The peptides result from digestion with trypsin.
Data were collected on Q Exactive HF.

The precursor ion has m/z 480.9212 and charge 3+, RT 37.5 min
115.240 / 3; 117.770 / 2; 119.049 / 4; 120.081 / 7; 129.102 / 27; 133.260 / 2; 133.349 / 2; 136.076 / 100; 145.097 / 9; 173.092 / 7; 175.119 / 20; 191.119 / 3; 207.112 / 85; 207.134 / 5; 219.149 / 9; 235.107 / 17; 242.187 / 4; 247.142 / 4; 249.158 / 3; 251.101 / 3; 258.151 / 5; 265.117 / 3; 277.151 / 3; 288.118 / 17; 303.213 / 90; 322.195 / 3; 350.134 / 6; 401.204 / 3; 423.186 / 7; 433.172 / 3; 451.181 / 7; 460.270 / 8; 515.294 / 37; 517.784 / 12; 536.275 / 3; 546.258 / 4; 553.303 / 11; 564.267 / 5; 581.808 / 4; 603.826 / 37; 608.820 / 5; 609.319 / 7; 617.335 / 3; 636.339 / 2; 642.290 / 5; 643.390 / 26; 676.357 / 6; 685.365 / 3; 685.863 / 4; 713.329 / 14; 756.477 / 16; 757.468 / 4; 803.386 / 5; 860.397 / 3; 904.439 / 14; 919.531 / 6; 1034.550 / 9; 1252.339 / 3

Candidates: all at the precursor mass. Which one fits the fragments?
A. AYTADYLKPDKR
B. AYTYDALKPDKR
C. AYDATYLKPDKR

Chosen: A (AYTADYLKPDKR).

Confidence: 99%
Fragment assignments:
mz,ion
175.119,y1
303.213,y2
515.294,y4
258.151,y4²⁺
643.390,y5
322.195,y5²⁺
756.477,y6
919.531,y7
460.270,y7²⁺
1034.550,y8
517.784,y8²⁺
553.303,y9²⁺
603.826,y10²⁺
685.365,y11²⁺
235.107,b2
676.357,y11-H2O²⁺
207.112,a2
145.097,TA-CO internal
173.092,TA internal
242.187,LK internal
265.117,YT internal
288.118,TAD internal
350.134,ADY internal
451.181,YTAD internal
136.076,imm Y
685.863,y11²⁺+i